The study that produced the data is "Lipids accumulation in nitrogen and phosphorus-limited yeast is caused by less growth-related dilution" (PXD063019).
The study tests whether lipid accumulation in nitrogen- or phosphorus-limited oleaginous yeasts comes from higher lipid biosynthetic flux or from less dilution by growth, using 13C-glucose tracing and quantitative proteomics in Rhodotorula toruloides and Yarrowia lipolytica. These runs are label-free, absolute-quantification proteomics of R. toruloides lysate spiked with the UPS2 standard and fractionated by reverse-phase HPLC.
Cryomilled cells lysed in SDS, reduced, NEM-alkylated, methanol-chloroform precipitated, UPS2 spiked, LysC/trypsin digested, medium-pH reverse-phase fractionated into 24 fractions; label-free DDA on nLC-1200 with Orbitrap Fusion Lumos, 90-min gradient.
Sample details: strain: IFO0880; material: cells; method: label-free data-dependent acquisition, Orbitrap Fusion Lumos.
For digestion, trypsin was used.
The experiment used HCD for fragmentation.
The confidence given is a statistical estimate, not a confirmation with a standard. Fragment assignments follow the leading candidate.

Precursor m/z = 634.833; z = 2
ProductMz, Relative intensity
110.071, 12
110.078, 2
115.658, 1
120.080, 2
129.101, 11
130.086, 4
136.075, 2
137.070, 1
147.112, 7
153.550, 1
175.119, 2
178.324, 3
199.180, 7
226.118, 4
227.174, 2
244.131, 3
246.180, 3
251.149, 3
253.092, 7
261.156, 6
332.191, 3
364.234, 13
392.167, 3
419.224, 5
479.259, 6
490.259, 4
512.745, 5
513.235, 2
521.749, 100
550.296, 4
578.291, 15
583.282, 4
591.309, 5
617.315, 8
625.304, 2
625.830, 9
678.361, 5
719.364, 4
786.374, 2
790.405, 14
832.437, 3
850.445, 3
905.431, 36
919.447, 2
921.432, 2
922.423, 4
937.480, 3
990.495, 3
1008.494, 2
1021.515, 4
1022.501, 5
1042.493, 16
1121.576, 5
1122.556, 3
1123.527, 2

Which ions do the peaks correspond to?
147.112 = y1 +K, 261.156 = y2 +N, 332.191 = y3 +A, 419.224 = y4 +S, 490.259 = y5 +A, 591.309 = y6 +T, 719.364 = y7 +Q, 790.405 = y8 +A, 905.431 = y9 +D, 1042.493 = y10 +H, 521.749 = y10 2+, 578.291 = y11 2+ +L, 227.174 = b2 +LL, 364.234 = b3 +H, 479.259 = b4 +D, 550.296 = b5 +A, 678.361 = b6 +Q, 850.445 = b8 +TA, 937.480 = b9 +S, 1008.494 = b10 +A, 1122.556 = b11 +N, 129.101 = y1-H2O, 130.086 = y1-NH3, 244.131 = y2-NH3, 512.745 = y10-H2O 2+, 513.235 = y10-NH3 2+, 832.437 = b8-H2O, 919.447 = b9-H2O, 990.495 = b10-H2O, 199.180 = a2, 625.830 = precursor-H2O 2+, 251.149 = internal LH, 253.092 = internal HD, 110.071 = imm H

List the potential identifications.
{"LLHDAQTASANK": "high"}

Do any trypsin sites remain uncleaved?
Count: 0.

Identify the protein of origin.
RHTO0S03e10792g1_1 (RHTO0S_03e10792g, A0A061AN40, Rhodotorula toruloides), residues 929 to 940; the same sequence is also encoded elsewhere (other genes: 1).

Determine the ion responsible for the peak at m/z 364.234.
The identity of the m/z 364.234 peak is b3: the first 3 residues (LLH), charge 1+.